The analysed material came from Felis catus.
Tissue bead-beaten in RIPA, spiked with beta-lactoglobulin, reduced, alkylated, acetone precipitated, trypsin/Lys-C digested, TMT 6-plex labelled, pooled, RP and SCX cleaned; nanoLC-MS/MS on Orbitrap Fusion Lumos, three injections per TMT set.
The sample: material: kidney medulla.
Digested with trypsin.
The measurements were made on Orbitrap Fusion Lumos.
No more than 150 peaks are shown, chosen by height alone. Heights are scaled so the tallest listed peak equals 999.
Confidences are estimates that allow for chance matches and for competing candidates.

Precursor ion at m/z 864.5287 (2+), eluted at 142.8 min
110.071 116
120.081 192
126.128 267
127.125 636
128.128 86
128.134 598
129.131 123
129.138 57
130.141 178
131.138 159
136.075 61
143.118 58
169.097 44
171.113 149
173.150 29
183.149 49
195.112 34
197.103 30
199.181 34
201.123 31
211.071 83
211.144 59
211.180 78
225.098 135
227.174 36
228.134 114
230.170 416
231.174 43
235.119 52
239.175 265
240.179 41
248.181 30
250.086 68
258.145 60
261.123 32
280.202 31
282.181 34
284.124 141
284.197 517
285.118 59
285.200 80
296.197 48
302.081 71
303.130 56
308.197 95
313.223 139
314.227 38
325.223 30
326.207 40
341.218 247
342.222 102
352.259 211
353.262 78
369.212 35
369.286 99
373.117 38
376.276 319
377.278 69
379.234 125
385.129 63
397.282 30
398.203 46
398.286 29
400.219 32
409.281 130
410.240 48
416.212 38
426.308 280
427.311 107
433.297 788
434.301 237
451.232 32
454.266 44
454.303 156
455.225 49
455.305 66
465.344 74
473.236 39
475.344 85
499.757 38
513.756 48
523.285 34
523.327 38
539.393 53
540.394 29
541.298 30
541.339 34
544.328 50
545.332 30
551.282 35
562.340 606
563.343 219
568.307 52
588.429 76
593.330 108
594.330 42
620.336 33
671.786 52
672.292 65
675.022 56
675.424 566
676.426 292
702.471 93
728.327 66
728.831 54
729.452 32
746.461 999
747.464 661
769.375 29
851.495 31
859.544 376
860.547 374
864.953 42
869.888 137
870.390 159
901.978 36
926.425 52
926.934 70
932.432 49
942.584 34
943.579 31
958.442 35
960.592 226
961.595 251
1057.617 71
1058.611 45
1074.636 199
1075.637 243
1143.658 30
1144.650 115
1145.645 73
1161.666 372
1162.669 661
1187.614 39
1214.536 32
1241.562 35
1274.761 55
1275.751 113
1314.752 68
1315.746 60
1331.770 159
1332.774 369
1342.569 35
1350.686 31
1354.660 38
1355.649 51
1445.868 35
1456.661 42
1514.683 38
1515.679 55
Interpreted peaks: tag reporter at 126.128 | tag reporter at 127.125 | tag reporter at 128.128 | tag reporter at 128.134 | tag reporter at 129.131 | tag reporter at 129.138 | tag reporter at 130.141 | tag reporter at 131.138 | a2 at 143.118 | b2 at 171.113 | internal LL-CO at 199.181 | internal LS at 201.123 | internal LL at 227.174 | intact tag at 230.170 | intact tag 13C at 231.174 | internal GLS at 258.145 | b3 at 284.197 | internal SNT-H2O at 285.118 | b3 13C at 285.200 | internal SNT at 303.130 | internal GLLG at 341.218 | internal GLLG 13C at 342.222 | a4 at 369.286 | y1 at 376.276 | y1 13C at 377.278 | b4 at 397.282 | internal NTIA at 400.219 | internal LSNT at 416.212 | a5 at 426.308 | a5 13C at 427.311 | y2 at 433.297 | y2 13C at 434.301 | b5 at 454.303 | b5 13C at 455.305 | y3-H2O at 544.328 | y3-H2O 13C at 545.332 | y3 at 562.340 | y3 13C at 563.343 | y4 at 675.424 | y4 13C at 676.426 | y5 at 746.461 | y5 13C at 747.464 | b9-H2O at 851.495 | y6 at 859.544 | y6 13C at 860.547 | y7-H2O at 942.584 | y7 at 960.592 | y7 13C at 961.595 | y8-NH3 at 1057.617 | y8-NH3 13C at 1058.611 | y8 at 1074.636 | y8 13C at 1075.637 | y9-H2O at 1143.658 | y9-NH3 at 1144.650 | y9-NH3 13C at 1145.645 | y9 at 1161.666 | y10 at 1274.761 | y11-NH3 at 1314.752 | y11-NH3 13C at 1315.746 | y11 at 1331.770
Peptide: LGLLGLSNTIALEGK[TMT6plex] - confident
Modifications: a TMT 6/10/11-plex tag on K15 | Molecular formula: C75[13C]4H139N18[15N]O23 | Share of listed intensity explained: 65% | Protein match: Hydroxysteroid 17-beta dehydrogenase 4 (HSD17B4, A0ABI7YI61) | Residues: 198-212 | Precursor neutral mass: 1727.043 Da | Order not fixed by the main ion series: L1-G2